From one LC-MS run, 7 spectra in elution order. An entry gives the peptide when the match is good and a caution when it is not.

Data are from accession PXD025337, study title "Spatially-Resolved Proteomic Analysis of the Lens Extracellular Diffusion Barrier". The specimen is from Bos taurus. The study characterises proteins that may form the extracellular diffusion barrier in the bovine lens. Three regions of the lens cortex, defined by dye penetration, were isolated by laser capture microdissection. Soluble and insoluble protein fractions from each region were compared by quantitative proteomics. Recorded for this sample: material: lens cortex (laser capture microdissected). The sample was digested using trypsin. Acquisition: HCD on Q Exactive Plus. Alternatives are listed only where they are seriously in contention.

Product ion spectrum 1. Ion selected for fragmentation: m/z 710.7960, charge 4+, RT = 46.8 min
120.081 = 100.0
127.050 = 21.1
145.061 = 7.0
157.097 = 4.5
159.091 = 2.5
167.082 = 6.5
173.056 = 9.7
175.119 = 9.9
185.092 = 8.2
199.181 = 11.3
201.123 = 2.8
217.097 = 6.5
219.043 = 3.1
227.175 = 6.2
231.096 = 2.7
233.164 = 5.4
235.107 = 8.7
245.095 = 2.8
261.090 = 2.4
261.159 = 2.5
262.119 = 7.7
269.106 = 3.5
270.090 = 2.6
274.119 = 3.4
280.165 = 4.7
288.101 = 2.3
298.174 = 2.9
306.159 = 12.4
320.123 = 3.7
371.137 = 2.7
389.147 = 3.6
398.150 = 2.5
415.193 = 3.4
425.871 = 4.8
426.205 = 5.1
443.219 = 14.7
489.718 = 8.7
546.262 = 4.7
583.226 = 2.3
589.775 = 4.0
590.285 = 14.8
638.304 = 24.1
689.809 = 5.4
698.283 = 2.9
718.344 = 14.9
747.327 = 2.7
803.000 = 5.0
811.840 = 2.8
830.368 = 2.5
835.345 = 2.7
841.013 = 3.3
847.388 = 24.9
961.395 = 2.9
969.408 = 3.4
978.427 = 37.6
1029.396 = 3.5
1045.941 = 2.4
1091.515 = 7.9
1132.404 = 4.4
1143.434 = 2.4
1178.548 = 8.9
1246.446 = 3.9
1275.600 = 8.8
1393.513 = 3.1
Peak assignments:
ion	m/z
F immonium	120.081
y7	978.427
y6	847.388
y10 2+	638.304
y5	718.344
y4	590.285
y3	443.219
y2	306.159
y1	175.119
b2	173.056
y9	1178.548
y10	1275.600
y7 2+	489.718
PS internal	185.092
y8	1091.515
FN internal	262.119
a2	145.061
PS-H2O internal	167.082
y11 2+	689.809
y10 3+ 13C	426.205
y20 3+	803.000
y10 3+	425.871
PSI-H2O internal	280.165
y8 2+	546.262
PS-CO internal	157.097
y9 2+	589.775
b3	320.123
MEQ internal	389.147
MH internal	269.106
y6-H2O 2+	415.193
y21 3+	841.013
DC internal	219.043
y7-NH3	961.395
PSI internal	298.174
y13 2+	811.840
SI internal	201.123
y12 2+	747.327
MEQ-H2O internal	371.137
ET internal	231.096
CPS-H2O internal	270.090
MHE internal	398.150
y6-NH3	830.368
ME internal	261.090
y17 2+	1045.941
CPS internal	288.101
Best candidate: GDFNGQMHETTEDCPSIMEQFHMR [high]
Modified residues: none
Intensity explained: 81%
Bond coverage: 17 of 23

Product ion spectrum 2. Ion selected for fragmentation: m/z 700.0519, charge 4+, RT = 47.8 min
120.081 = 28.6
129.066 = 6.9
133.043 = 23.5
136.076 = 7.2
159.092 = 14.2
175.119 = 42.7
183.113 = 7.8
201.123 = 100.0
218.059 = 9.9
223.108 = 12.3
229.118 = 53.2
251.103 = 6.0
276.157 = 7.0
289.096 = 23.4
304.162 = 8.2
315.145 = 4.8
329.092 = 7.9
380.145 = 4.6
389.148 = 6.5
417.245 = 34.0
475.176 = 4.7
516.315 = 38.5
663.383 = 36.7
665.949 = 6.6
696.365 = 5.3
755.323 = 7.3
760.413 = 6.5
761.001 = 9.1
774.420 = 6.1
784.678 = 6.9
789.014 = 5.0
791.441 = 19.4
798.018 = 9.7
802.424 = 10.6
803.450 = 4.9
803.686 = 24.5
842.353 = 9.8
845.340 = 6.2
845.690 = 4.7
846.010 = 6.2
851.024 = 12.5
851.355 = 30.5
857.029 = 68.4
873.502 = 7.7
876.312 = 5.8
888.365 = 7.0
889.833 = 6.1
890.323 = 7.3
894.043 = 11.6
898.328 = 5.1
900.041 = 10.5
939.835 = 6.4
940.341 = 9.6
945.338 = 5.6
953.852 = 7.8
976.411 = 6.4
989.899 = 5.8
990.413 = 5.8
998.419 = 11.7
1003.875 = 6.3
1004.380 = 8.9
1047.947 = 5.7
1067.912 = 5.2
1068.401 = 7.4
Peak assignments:
ion	m/z
a2	201.123
y21 3+	857.029
b2	229.118
y1	175.119
y4	516.315
y5	663.383
y3	417.245
F immonium	120.081
y20 3+	803.686
C(cam) immonium	133.043
C(+57.02)GA internal	289.096
y6	791.441
W immonium	159.092
y16 2+	998.419
y22 3+	900.041
C(+57.02)G internal	218.059
y18 3+	761.001
b17 2+ 13C	1004.380
y2	304.162
Y immonium	136.076
GA internal	129.066
y19 3+	784.678
y16 3+	665.949
b3	389.148
b17 2+	1003.875
y6-NH3	774.420
y16-NH3 2+	989.899
y17 2+	1047.947
b18 2+	1067.912
GAW internal	315.145
C(+57.02)GAW internal	475.176
Best candidate: VEC(+57.02)GAWVGYEHTSFC(+57.02)GQQFVLER with a calcium ion in place of two protons (+37.947 Da) (unlocalised) [fairly high]

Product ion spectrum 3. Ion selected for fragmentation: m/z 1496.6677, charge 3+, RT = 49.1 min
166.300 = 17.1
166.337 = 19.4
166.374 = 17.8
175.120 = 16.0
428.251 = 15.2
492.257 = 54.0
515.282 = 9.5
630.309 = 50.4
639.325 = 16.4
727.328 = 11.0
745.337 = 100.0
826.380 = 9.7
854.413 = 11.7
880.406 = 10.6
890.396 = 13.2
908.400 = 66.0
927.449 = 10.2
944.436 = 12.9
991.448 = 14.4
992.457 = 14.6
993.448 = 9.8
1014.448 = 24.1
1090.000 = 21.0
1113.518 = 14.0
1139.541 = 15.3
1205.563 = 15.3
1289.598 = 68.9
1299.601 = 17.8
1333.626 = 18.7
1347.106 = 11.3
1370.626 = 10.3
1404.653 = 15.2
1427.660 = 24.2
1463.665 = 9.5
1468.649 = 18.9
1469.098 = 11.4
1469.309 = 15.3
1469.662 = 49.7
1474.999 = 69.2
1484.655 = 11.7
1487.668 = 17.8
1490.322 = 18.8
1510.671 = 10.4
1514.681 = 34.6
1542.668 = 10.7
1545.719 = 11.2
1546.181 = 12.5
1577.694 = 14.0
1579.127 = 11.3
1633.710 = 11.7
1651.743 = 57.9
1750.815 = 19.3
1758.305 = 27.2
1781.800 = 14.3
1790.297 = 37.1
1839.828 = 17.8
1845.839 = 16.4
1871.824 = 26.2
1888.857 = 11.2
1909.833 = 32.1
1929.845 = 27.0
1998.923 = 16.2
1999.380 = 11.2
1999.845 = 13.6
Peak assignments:
ion	m/z
b7	745.337
prec-CH4SO 3+	1474.999
y23 2+	1289.598
b8	908.400
y14	1651.743
y4	492.257
b6	630.309
y32 2+	1790.297
y13	1514.681
b17	1909.833
y32-CH4SO 2+	1758.305
y33 2+	1871.824
y12	1427.660
y8	1014.448
y19 2+	1090.000
y15	1750.815
y26 2+	1468.649
prec-H2O 3+	1490.322
b12	1333.626
y33-CH4SO 2+	1839.828
y10	1299.601
y5	639.325
b17-CH4SO	1845.839
y1	175.120
y20 2+	1139.541
b11	1205.563
b13	1404.653
b4	428.251
y32-NH3 2+	1781.800
y28 2+	1577.694
y9	1113.518
b8-H2O	890.396
y16 2+	944.436
y14-H2O	1633.710
y7	854.413
y24 2+	1347.106
b7-H2O	727.328
a8	880.406
y11	1370.626
y14 2+	826.380
b5	515.282
Best candidate: KGELSDDYPSLQAM(+15.99)GWDGNEVGSFHVHSGAWVC(+57.02)SQFPGYR via the M+1 peak [high]
Modified residues: oxidation on M14 and carbamidomethylation on C33
Intensity explained: 75%
Bond coverage: 26 of 39
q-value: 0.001

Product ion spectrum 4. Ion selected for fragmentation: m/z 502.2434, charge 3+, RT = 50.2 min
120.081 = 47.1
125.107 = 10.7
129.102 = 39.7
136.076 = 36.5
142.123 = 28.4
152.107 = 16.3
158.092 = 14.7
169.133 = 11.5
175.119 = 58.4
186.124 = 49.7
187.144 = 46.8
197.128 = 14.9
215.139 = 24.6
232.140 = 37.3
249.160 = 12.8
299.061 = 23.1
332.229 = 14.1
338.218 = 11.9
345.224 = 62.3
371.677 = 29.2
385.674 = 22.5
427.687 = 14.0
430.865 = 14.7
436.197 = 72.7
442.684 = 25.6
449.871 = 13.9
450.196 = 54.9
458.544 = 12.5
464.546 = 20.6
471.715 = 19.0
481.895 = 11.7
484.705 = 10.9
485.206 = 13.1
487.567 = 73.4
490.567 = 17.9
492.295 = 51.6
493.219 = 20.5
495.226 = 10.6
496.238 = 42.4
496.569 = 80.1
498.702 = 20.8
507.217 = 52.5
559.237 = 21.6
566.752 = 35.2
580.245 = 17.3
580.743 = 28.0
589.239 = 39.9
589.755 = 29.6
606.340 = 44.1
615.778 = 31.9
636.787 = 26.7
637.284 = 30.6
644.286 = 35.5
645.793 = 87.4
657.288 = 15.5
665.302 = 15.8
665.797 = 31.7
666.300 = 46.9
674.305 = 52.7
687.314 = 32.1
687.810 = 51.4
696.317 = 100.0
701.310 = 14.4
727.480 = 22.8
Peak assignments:
ion	m/z
y11 2+	696.317
y10 2+	645.793
prec-NH3 3+	496.569
y3	345.224
y1	175.119
y4	492.295
y11-NH3 2+	687.810
F immonium	120.081
a2	187.144
y5	606.340
prec-H2O 3+	496.238
y2	232.140
y11-H2O 2+	687.314
y10-NH3 2+	637.284
y9-NH3 2+	580.743
y10-H2O 2+	636.787
y7-NH3 2+	442.684
b2	215.139
y11 3+	464.546
y9-H2O 2+	580.245
b2-H2O	197.128
y1-NH3	158.092
y10 3+	430.865
Best candidate: LTIFEQENFLGR with a calcium ion in place of two protons (+37.947 Da); the site is not settled [fairly high]

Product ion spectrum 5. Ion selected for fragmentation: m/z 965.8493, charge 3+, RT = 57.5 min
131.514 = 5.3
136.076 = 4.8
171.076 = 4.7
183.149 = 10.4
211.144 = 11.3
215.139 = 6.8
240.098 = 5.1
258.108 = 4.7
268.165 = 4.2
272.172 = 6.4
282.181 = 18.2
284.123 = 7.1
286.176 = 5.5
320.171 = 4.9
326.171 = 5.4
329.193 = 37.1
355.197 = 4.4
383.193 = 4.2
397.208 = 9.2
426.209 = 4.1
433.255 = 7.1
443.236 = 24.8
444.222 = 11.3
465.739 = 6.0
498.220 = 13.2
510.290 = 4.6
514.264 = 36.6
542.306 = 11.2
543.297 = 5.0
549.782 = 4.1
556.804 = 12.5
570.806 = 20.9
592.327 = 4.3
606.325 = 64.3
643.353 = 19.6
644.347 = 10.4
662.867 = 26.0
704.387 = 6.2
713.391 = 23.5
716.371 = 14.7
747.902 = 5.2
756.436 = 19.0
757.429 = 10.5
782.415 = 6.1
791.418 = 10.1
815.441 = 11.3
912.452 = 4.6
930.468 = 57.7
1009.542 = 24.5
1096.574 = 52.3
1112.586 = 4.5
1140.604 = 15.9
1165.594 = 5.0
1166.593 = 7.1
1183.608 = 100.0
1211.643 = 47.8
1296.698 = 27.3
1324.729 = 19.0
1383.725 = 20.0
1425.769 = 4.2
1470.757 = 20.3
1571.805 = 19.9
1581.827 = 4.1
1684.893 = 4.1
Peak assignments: -
Best candidate: no reliable match

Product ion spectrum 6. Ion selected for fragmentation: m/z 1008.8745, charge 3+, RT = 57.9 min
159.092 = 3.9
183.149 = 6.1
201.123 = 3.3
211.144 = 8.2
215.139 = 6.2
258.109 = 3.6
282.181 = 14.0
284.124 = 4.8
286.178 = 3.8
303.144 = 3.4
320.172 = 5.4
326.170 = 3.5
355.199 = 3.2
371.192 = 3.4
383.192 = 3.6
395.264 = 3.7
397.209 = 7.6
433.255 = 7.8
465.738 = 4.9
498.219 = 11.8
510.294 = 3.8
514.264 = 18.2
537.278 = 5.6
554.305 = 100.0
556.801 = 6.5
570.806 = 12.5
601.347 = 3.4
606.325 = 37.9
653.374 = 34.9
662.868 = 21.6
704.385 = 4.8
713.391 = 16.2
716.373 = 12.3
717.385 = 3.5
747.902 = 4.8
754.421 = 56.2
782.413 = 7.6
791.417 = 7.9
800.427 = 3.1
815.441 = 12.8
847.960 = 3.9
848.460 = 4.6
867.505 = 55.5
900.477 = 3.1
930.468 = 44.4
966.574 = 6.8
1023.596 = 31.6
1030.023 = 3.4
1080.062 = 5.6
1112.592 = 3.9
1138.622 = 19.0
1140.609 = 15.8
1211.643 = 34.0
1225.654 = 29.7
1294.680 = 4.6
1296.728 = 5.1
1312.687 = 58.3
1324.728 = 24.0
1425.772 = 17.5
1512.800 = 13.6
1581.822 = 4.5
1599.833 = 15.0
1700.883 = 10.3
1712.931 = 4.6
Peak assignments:
ion	m/z
y5	554.305
y13	1312.687
y7	754.421
y8	867.505
b8	930.468
b11 2+	606.325
y6	653.374
b11	1211.643
y10	1023.596
y12	1225.654
b12	1324.728
b12 2+	662.868
y11	1138.622
b9 2+	514.264
b13	1425.772
b13 2+	713.391
b10	1140.609
b15	1599.833
IPA internal	282.181
b14	1512.800
b7	815.441
b10 2+	570.806
b6	716.373
PADVD internal	498.219
y17	1700.883
IP internal	211.144
b15-H2O 2+	791.417
b3	433.255
IPAD internal	397.209
y9	966.574
IT internal	215.139
IP-CO internal	183.149
y5-NH3	537.278
b2	320.172
a12	1296.728
b8 2+	465.738
b14-H2O 2+	747.902
PAD internal	284.124
b13-H2O 2+	704.385
b16-NH3 2+	848.460
y13-H2O	1294.680
b16	1712.931
b15-H2O	1581.822
b16-H2O 2+	847.960
AIT internal	286.178
PLAI internal	395.264
PADV internal	383.192
DPL internal	326.170
b2-NH3	303.144
b5	601.347
b20 2+	1030.023
SL internal	201.123
b17 2+	900.477
b15 2+	800.427
Best candidate: YRIPADVDPLAITSSLSSDGVLTVN(-17.03)GPRK [medium]

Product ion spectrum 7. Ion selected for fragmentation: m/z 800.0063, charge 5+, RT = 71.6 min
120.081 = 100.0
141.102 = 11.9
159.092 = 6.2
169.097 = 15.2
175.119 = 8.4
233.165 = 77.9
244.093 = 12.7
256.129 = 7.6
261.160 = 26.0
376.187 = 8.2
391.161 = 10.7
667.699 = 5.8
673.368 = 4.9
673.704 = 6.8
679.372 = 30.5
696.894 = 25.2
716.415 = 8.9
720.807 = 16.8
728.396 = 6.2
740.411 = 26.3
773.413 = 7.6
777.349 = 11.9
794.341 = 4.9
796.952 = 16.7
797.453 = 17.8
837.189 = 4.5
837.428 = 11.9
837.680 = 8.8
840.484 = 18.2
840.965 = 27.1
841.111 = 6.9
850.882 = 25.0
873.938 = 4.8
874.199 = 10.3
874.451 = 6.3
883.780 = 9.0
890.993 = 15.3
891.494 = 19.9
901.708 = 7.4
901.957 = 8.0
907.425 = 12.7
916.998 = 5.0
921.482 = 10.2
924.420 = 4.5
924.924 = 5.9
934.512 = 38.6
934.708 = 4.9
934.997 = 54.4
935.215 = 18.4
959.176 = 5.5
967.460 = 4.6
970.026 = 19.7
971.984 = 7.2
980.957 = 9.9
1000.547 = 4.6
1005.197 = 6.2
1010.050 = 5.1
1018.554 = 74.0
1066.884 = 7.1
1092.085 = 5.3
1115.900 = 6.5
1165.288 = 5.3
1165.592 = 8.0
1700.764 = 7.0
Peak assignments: -
Best candidate: unknown